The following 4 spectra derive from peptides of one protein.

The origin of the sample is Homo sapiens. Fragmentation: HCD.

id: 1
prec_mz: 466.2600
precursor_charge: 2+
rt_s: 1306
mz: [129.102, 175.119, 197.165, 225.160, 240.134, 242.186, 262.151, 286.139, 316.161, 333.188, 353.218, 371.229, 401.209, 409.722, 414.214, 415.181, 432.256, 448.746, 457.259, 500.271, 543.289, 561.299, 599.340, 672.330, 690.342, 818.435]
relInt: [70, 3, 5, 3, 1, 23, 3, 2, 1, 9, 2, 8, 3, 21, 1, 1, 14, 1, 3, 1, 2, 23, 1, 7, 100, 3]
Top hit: LKEEVASR, very likely
Assigned peaks: [(175.119, "y1 +R"), (262.151, "y2 +S"), (333.188, "y3 +A"), (432.256, "y4 +V"), (561.299, "y5 +E"), (690.342, "y6 +E"), (818.435, "y7 +K"), (409.722, "y7(2+)"), (242.186, "b2 +LK"), (371.229, "b3 +E"), (500.271, "b4 +E"), (599.340, "b5 +V"), (316.161, "y3-NH3"), (543.289, "y5-H2O"), (672.330, "y6-H2O"), (401.209, "y7-NH3(2+)"), (225.160, "b2-NH3"), (353.218, "b3-H2O"), (457.259, "prec-H2O(2+)")]

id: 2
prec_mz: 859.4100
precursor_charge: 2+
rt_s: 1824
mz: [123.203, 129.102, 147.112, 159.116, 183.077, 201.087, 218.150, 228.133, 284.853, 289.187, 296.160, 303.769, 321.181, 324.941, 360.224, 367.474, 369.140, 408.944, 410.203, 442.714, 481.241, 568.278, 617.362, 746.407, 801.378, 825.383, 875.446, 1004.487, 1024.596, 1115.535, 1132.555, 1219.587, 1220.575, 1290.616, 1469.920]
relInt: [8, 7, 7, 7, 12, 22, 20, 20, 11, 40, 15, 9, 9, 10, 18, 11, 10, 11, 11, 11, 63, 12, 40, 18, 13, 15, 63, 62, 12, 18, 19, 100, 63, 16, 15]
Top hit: EALNASQEEEGSLAAAK, very likely
Assigned peaks: [(147.112, "y1 +K"), (218.150, "y2 +A"), (289.187, "y3 +A"), (360.224, "y4 +A"), (617.362, "y7 +GSL"), (746.407, "y8 +E"), (875.446, "y9 +E"), (1004.487, "y10 +E"), (1132.555, "y11 +Q"), (1219.587, "y12 +S"), (1290.616, "y13 +A"), (201.087, "b2 +EA"), (129.102, "y1-H2O"), (1115.535, "y11-NH3"), (183.077, "b2-H2O"), (296.160, "b3-H2O"), (410.203, "b4-H2O"), (481.241, "b5-H2O"), (568.278, "b6-H2O"), (825.383, "b8-H2O"), (228.133, "int LN")]

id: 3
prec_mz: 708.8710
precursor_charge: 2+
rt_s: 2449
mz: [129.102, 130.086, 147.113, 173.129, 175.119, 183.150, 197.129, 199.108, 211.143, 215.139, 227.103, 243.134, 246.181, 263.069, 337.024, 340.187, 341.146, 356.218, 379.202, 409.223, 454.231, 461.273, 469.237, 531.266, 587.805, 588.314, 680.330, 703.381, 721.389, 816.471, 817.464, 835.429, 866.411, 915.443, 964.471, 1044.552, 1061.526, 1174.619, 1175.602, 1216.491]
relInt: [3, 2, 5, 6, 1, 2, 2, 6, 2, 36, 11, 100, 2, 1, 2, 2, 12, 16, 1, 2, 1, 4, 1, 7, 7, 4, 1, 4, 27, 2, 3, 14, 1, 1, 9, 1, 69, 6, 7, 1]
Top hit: LELPENPYSQVK, near certain
Assigned peaks: [(147.113, "y1 +K"), (246.181, "y2 +V"), (461.273, "y4 +SQ"), (721.389, "y6 +PY"), (835.429, "y7 +N"), (964.471, "y8 +E"), (1061.526, "y9 +P"), (531.266, "y9(2+)"), (1174.619, "y10 +L"), (587.805, "y10(2+)"), (243.134, "b2 +LE"), (356.218, "b3 +L"), (129.102, "y1-H2O"), (130.086, "y1-NH3"), (703.381, "y6-H2O"), (215.139, "a2"), (183.150, "int LP-CO"), (199.108, "int PE-CO"), (211.143, "int LP"), (227.103, "int PE"), (340.187, "int ELP"), (341.146, "int PEN"), (454.231, "int LPEN")]

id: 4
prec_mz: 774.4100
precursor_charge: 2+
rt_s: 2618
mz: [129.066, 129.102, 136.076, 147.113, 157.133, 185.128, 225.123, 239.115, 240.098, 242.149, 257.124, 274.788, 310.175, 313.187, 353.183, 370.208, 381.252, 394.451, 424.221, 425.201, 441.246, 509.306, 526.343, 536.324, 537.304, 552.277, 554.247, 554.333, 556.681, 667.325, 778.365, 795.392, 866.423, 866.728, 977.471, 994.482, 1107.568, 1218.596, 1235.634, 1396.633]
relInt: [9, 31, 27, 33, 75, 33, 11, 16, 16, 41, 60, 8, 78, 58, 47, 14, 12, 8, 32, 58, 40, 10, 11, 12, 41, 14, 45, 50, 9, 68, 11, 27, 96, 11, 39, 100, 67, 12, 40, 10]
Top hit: ALQQLQAQLEDYK, very likely
Assigned peaks: [(147.113, "y1 +K"), (310.175, "y2 +Y"), (425.201, "y3 +D"), (554.247, "y4 +E"), (667.325, "y5 +L"), (795.392, "y6 +Q"), (866.423, "y7 +A"), (994.482, "y8 +Q"), (1107.568, "y9 +L"), (1235.634, "y10 +Q"), (185.128, "b2 +AL"), (313.187, "b3 +Q"), (441.246, "b4 +Q"), (554.333, "b5 +L"), (129.102, "y1-H2O"), (778.365, "y6-NH3"), (977.471, "y8-NH3"), (1218.596, "y10-NH3"), (424.221, "b4-NH3"), (536.324, "b5-H2O"), (537.304, "b5-NH3"), (157.133, "a2"), (242.149, "int LQ"), (257.124, "int QQ"), (370.208, "int LQQ"), (136.076, "imm Y")]

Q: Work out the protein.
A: Cingulin (CGN, Q9P2M7).

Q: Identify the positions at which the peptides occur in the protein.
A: LELPENPYSQVK (98-109), LKEEVASR (504-511), EALNASQEEEGSLAAAK (779-795), ALQQLQAQLEDYK (868-880).

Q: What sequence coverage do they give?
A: The sequence coverage is 50 of 1203 residues, equal to 4%.